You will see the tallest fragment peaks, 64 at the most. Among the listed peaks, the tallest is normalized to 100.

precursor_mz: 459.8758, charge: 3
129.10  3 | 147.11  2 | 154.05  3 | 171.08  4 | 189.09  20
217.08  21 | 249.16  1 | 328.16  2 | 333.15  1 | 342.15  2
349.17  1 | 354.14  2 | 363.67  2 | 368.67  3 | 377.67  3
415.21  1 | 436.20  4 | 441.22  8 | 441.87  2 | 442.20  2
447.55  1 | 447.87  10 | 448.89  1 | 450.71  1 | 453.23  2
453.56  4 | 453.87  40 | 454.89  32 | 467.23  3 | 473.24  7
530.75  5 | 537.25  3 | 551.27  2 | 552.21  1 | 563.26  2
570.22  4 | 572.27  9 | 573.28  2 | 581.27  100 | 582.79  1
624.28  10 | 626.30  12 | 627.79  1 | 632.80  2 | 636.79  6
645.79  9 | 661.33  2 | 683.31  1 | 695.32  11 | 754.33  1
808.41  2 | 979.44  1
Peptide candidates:
1. SETDHIASTSSDK [firm, 99%]
Calculated mass: 1376.6056 Da
Precursor error: +0.0 ppm
Explained intensity: 73%
Backbone bonds with an ion: 11 of 12
Order taken from the database: S11-D12
Identified fragments: y1-H2O at 129.10, y1 at 147.11, a2 at 189.09, b2 at 217.08, b6-H2O^2+ at 333.15, b6^2+ at 342.15, y3 at 349.17, int. TDH at 354.14, b7-H2O^2+ at 368.67, b7^2+ at 377.67, y4 at 436.20, prec-H2O^3+ at 453.87, int. TDHI at 467.23, y9^2+ at 473.24, y10^2+ at 530.75, y5 at 537.25, b5-H2O at 552.21, b5 at 570.22, y11-H2O^2+ at 572.27, y11^2+ at 581.27, y6 at 624.28, y12-H2O^2+ at 636.79, y12^2+ at 645.79, b6 at 683.31, y7 at 695.32, b7 at 754.33, y8 at 808.41

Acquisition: The sample: run type: standard. The technique used to fragment the peptides was HCD. Sample: chemically synthesised peptides.